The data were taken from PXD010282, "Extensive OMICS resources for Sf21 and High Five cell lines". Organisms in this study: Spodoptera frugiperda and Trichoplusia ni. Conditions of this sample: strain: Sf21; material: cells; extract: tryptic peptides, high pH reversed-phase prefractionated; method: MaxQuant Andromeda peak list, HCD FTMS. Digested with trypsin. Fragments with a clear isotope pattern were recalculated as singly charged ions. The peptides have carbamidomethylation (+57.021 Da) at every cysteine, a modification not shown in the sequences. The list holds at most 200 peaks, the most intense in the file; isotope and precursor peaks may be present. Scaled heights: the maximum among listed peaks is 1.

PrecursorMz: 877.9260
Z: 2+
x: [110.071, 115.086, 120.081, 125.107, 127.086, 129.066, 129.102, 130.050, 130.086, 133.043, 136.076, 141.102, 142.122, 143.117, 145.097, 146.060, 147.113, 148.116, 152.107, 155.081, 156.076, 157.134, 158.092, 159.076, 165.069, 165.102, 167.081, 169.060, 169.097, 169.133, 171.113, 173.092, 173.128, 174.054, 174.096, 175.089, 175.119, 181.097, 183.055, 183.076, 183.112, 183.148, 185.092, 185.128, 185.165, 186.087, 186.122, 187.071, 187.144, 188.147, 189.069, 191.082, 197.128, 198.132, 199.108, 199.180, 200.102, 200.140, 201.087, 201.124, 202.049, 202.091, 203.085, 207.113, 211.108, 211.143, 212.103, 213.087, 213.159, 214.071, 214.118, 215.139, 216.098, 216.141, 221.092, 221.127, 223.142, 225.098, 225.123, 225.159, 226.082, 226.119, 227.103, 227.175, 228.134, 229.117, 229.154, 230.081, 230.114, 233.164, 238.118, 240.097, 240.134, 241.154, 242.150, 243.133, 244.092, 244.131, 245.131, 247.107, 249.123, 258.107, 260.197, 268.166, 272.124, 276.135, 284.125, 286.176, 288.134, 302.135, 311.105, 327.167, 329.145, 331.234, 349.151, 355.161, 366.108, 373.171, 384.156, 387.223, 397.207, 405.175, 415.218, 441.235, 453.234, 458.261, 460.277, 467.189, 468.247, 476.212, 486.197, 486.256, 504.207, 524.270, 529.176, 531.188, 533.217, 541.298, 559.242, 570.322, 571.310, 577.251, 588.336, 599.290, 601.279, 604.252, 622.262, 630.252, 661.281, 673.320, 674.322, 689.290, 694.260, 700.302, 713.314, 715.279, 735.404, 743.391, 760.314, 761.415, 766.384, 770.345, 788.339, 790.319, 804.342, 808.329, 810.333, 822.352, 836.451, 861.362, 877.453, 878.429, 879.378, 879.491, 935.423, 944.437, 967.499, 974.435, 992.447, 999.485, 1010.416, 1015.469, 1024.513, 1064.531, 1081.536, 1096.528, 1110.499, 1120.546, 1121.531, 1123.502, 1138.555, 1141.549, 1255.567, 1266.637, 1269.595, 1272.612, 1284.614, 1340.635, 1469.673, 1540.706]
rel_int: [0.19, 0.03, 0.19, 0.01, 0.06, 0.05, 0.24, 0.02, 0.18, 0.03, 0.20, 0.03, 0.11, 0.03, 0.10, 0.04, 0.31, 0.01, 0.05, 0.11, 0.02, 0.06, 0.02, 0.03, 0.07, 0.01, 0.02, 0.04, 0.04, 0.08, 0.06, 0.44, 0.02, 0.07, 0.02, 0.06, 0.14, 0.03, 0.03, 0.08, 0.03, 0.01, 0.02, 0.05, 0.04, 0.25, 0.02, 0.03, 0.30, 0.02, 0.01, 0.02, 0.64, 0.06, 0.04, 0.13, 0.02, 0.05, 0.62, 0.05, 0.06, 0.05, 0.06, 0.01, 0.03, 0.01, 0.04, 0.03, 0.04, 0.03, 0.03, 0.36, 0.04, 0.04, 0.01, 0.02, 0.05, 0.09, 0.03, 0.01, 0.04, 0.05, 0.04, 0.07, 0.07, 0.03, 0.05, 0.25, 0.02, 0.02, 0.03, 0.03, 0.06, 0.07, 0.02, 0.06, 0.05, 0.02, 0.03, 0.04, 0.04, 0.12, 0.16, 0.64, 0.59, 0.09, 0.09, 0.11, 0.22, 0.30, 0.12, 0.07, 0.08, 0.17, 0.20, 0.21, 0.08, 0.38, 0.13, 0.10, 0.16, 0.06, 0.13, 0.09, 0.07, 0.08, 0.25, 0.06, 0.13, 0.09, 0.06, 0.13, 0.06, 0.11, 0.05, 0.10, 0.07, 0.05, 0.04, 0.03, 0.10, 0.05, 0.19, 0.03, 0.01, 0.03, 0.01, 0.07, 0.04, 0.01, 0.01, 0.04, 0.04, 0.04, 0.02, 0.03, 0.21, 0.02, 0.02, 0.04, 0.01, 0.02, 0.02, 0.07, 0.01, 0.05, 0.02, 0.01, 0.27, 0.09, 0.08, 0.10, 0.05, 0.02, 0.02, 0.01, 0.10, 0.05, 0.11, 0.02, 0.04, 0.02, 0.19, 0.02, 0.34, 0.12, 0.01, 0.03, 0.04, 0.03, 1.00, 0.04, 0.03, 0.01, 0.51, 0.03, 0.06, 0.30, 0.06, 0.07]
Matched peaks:
y1 +K 147.113
y2 +L 260.197
y3 +A 331.234
y4 +E 460.277
y5 +Q 588.336
y6 +F 735.404
y7 +T 836.451
y8 +M 967.499
y9 +G 1024.513
y10 +G 1081.536
y11 +G 1138.555
y12 +M 1269.595
y13 +A 1340.635
y14 +E 1469.673
y15 +A 1540.706
b2 +LT 215.139
b3 +A 286.176
b4 +E 415.218
b5 +A 486.256
b7 +MG 674.322
y1-H2O 129.102
y1-NH3 130.086
y5-H2O 570.322
y5-NH3 571.310
y11-H2O 1120.546
y11-NH3 1121.531
b2-H2O 197.128
b3-H2O 268.166
b4-H2O 397.207
b5-H2O 468.247
b6-H2O 599.290
b9-H2O 770.345
a2 187.144
a4 387.223
a5 458.261
TA-CO internal 145.097
TA-H2O internal 155.081
AL-CO internal 157.134
TA internal 173.092
AM-CO internal 175.089
AE-H2O internal 183.076
AL internal 185.128
MG internal 189.069
AE internal 201.087
AM internal 203.085
TF-CO internal 221.127
QE-CO internal 230.114
QE-H2O internal 240.097
TF internal 249.123
QE internal 258.107
AEA internal 272.124
FQ internal 276.135
TAE-H2O internal 284.125
TAE internal 302.135
QEA internal 329.145
TAEA internal 373.171
FQE internal 405.175
FQEA internal 476.212
imm F 120.081
y1 isotope 148.116
TA internal isotope 174.096
a2 isotope 188.147
b2-H2O isotope 198.132
AE internal isotope 202.091
b2 isotope 216.141
Proposed peptide: LTAEAMGGGMTFQEALK
How sure: high
Chemical formula: C75H123N19O25S2
Calculated mass: 1753.8379 Da
Precursor mass error: -0.3 ppm
Intensity explained: 62%
Protein match: Phosphoserine phosphatase (LOC118268972, A0A9R0E3K6)
Observed mass: 1753.837 Da
Stretches of unproven order: L1-T2